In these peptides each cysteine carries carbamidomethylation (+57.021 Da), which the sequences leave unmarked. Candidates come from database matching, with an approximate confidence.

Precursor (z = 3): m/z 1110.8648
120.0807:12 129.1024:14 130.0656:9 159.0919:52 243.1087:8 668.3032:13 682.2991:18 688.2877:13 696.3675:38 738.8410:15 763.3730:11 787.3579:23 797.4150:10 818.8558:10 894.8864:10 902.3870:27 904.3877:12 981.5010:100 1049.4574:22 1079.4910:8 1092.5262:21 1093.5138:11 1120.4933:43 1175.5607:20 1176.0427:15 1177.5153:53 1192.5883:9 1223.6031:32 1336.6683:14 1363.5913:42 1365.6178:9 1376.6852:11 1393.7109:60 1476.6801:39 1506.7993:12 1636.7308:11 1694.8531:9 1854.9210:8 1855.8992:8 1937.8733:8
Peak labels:
120.0807 → immonium F
159.0919 → immonium W
243.1087 → int. NQ
682.2991 → b12++
688.2877 → b6
696.3675 → y7
738.8410 → b13++
787.3579 → b7
797.4150 → y8
818.8558 → b14++
902.3870 → b8
904.3877 → b16-NH3++
981.5010 → y10
1049.4574 → b9
1092.5262 → y11-NH3
1120.4933 → b10
1177.5153 → b11
1223.6031 → y12
1363.5913 → b12
1376.6852 → y14-NH3
1393.7109 → y14
1476.6801 → b13
1506.7993 → y15
1854.9210 → y18
1937.8733 → b17
Ranked matches:
1. RSDAEEVDFAGWLCSTIGLNQPSTPTHAASI [99%]
Elemental formula: C143H220N40O50S
Calculated monoisotopic mass: 3329.5623 Da
Bond coverage: 15 of 30
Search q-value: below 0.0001
Source protein: Dual specificity mitogen-activated protein kinase kinase 1 (Map2k1, P31938)
Residues: 363-393
Order not fixed by the main ion series: R1-E6, S15-T16, G18-L19, N20-Q21, P22-S23, P25-I31

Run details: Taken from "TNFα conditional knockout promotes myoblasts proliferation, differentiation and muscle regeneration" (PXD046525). Sample: Mus musculus. Experimental condition: material: primary myoblasts; genotype: floxed control (Tnf flox); time: 2 days differentiation; extract: cytoplasmic protein fraction. Digestion protease: trypsin. Data were collected with HCD fragmentation on Orbitrap Exploris 480.